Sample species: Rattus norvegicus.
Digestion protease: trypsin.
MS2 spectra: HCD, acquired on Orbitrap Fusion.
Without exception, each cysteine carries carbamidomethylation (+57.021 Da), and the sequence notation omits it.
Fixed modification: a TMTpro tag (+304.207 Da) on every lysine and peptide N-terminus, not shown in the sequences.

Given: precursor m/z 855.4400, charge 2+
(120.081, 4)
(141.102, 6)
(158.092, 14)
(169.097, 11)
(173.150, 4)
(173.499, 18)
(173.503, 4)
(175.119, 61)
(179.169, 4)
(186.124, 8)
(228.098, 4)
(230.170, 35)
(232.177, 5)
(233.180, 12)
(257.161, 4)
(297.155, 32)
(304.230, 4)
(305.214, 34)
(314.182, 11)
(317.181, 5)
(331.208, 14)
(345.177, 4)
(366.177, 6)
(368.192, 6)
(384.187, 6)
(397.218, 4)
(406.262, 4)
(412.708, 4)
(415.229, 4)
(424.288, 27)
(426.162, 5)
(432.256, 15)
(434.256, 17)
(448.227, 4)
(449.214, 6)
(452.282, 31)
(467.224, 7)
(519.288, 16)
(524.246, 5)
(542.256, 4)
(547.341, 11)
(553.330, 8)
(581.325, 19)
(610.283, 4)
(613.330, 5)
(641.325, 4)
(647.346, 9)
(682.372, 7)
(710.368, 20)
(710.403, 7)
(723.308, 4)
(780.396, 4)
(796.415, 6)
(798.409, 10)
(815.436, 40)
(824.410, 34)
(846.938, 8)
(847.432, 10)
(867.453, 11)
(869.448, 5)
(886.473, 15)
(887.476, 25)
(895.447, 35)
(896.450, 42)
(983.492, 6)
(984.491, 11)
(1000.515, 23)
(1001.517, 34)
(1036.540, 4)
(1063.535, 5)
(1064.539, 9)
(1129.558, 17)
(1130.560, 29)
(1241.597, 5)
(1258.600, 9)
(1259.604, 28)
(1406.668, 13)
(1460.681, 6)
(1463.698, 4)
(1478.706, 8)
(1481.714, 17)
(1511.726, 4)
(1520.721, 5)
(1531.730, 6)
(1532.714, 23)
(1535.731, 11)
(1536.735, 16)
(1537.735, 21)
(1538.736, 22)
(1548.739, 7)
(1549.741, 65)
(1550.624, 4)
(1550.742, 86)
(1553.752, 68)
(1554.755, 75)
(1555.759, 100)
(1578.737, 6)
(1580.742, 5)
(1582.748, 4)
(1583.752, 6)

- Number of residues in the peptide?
  Its length is 13 residues.

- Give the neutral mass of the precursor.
  1708.865 Da, which is the difference m/z − 1.00728 multiplied by 2.

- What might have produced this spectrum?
  FEENAPAQSTGVR 99%

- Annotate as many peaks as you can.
  120.081 = Imm-F, 158.092 = y1-NH3, 175.119 = y1, 257.161 = y2-NH3, 297.155 = int PAQ, 305.214 = whole tag, 314.182 = y3-NH3, 331.208 = y3, 345.177 = int STGV, 368.192 = int APAQ, 384.187 = int PAQS, 415.229 = y4-NH3, 424.288 = a1, 432.256 = y4, 452.282 = b1, 519.288 = y5, 542.256 = int PAQSTG, 553.330 = a2, 581.325 = b2, 647.346 = y6, 682.372 = a3, 710.368 = b3, 796.415 = a4, 798.409 = y8-NH3, 815.436 = y8, 824.410 = b4, 867.453 = a5, 869.448 = y9-NH3, 886.473 = y9, 895.447 = b5, 983.492 = y10-NH3, 1000.515 = y10, 1063.535 = b7, 1129.558 = y11, 1258.600 = y12